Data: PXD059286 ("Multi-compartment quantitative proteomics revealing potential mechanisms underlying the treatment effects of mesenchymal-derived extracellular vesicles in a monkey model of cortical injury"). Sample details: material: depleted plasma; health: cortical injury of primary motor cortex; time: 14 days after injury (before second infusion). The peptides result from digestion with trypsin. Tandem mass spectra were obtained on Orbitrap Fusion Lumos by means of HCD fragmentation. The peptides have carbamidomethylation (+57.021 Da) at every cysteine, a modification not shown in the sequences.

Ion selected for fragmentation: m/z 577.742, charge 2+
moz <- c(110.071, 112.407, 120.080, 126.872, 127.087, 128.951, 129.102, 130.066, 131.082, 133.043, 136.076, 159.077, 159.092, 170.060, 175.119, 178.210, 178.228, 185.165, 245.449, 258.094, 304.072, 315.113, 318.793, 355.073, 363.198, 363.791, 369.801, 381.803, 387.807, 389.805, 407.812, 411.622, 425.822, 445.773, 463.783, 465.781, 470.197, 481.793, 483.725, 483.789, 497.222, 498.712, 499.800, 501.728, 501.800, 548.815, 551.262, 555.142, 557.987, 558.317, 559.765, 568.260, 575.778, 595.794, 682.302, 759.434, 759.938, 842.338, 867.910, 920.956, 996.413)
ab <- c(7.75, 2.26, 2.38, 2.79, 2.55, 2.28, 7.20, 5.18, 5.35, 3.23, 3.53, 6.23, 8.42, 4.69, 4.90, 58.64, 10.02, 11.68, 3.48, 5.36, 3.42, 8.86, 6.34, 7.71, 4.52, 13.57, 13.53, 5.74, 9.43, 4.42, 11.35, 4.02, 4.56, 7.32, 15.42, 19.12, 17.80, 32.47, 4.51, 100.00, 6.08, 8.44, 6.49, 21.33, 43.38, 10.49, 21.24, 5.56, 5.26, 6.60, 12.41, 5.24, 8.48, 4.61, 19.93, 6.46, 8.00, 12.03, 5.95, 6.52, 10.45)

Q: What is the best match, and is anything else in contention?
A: SAGPCMGMTSR
Reliability: near certain

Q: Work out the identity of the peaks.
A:
m/z 131.08: a2
m/z 133.04: immonium C(cam)
m/z 159.08: b2
m/z 175.12: y1
m/z 363.20: y3
m/z 470.20: y8 2+
m/z 498.71: y9 2+
m/z 551.26: y5
m/z 682.30: y6
m/z 842.34: y7
m/z 996.41: y9

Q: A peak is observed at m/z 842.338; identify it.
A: The peak at m/z 842.338 is y7: the last 7 residues (CMGMTSR), charge 1+.

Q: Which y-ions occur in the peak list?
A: y1, y3, y5, y6, y7, y8 and y9.